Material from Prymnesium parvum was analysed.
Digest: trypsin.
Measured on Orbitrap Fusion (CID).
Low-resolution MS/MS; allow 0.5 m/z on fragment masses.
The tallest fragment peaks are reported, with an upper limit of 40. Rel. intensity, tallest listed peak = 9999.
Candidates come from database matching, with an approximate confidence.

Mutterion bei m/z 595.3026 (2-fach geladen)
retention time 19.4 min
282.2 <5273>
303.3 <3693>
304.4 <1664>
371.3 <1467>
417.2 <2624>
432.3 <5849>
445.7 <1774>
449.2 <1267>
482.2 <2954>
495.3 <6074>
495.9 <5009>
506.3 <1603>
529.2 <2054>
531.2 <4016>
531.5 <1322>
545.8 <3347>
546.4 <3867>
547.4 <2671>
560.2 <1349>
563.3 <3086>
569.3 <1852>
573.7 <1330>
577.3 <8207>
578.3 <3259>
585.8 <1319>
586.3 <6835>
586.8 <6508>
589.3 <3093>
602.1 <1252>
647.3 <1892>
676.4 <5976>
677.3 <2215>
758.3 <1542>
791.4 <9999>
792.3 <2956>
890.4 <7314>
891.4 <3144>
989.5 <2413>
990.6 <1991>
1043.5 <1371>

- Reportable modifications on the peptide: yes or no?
  The answer is no.

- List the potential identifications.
  - VTVVDEDERK (prob. 0.99)

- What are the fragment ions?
  303.3 is y2+, 432.3 is y3+, 547.4 is y4+, 676.4 is y5+, 791.4 is y6+, 890.4 is y7+, 445.7 is y7++, 989.5 is y8+, 495.3 is y8++, 545.8 is y9++, 758.3 is b7+, 1043.5 is b9+, 529.2 is y4-H2O+, 282.2 is b3-H2O+, 371.3 is a4+, 586.3 is p-H2O++, 677.3 is y5+ isotope, 792.3 is y6+ isotope, 891.4 is y7+ isotope